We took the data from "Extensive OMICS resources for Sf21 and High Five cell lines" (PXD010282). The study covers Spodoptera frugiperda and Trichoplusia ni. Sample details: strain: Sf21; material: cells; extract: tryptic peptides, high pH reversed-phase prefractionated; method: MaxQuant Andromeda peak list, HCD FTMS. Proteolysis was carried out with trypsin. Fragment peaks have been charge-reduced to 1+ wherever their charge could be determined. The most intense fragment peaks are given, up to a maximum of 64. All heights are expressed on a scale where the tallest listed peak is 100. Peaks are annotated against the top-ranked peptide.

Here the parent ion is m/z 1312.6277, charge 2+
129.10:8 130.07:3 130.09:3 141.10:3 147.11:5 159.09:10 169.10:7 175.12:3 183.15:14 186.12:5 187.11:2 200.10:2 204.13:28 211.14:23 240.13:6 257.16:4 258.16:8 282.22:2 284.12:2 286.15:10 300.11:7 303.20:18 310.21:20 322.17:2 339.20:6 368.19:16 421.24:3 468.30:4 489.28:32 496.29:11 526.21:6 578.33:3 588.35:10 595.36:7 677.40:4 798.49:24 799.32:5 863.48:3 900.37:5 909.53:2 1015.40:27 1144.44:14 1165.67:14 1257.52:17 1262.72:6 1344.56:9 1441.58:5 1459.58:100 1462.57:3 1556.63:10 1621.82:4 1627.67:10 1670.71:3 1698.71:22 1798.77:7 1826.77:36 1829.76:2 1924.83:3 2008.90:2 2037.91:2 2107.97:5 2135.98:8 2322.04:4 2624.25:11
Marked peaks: y1 at 147.11 | y2 at 204.13 | y3 at 303.20 | y4 at 489.28 | y5 at 588.35 | y7 at 798.49 | y11 at 1165.67 | b2 at 300.11 | b4 at 526.21 | b6 at 799.32 | b7 at 900.37 | b8 at 1015.40 | b9 at 1144.44 | b10 at 1257.52 | b11 at 1344.56 | b12 at 1459.58 | b13 at 1556.63 | b14 at 1627.67 | b15 at 1698.71 | b16 at 1826.77 | b19 at 2135.98 | b20 at 2322.04 | y1-H2O at 129.10 | y1-NH3 at 130.09 | y2-H2O at 186.12 | y2-NH3 at 187.11 | y8-NH3 at 909.53 | b12-H2O at 1441.58 | a15 at 1670.71 | a16 at 1798.77 | a19 at 2107.97 | parent at 2624.25 | int PA-CO at 141.10 | int PA at 169.10 | int PL-CO at 183.15 | int AQ at 200.10 | int PL at 211.14 | int PAA at 240.13 | int VW-CO at 258.16 | int DPA at 284.12 | int VW at 286.15 | int PLV at 310.21 | int QPL at 339.20 | int PAAQ at 368.19 | int PLVW at 496.29 | int PAAQPL at 578.33 | int PLVWV at 595.36 | imm W at 159.09
Match: C(pyrocam)RPEC(cam)LTDELSDPAAQPLVWVGK
Conf.: moderate
Not ruled out: none
Precursor neutral mass: 2623.241 Da